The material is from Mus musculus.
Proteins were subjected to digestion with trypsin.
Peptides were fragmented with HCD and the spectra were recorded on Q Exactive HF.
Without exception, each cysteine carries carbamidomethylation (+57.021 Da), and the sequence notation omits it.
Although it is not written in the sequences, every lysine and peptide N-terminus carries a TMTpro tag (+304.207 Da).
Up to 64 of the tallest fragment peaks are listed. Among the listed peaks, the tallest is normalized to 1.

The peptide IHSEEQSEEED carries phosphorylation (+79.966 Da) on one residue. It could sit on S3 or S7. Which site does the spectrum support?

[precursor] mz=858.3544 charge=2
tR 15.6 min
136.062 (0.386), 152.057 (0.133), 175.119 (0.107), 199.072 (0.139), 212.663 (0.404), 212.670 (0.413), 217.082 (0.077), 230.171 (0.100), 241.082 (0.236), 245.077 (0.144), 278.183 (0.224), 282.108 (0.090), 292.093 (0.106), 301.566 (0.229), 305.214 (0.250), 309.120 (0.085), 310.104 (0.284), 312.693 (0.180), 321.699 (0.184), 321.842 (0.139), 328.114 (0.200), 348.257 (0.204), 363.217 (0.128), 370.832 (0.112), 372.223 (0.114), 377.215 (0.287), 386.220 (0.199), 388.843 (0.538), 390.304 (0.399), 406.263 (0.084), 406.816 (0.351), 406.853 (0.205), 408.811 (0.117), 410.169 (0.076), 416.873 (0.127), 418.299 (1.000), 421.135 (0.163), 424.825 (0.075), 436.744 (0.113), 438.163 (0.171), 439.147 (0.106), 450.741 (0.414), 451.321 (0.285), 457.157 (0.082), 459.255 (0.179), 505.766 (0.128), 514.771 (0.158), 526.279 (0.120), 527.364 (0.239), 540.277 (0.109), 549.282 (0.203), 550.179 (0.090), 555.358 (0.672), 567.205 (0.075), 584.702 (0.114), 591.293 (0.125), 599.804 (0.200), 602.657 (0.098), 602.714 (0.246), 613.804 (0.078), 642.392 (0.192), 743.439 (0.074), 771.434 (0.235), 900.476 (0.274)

The fragment evidence, b5^2 at 450.741, b4 at 771.434 and b5 at 900.476, agrees with S7 but not with S3. The peptide is IHSEEQS[Phospho]EEED, with the modification on S7.

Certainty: almost certain
Peak assignments: y2-18 (245.077), tag ion (305.214), a1 (390.304), b1 (418.299), b5^2 (450.741), b6-18^2 (505.766), b6^2 (514.771), a2 (527.364), b7-98^2 (549.282), b2 (555.358), b8-98^2 (613.804), b3 (642.392), a4 (743.439), b4 (771.434), b5 (900.476)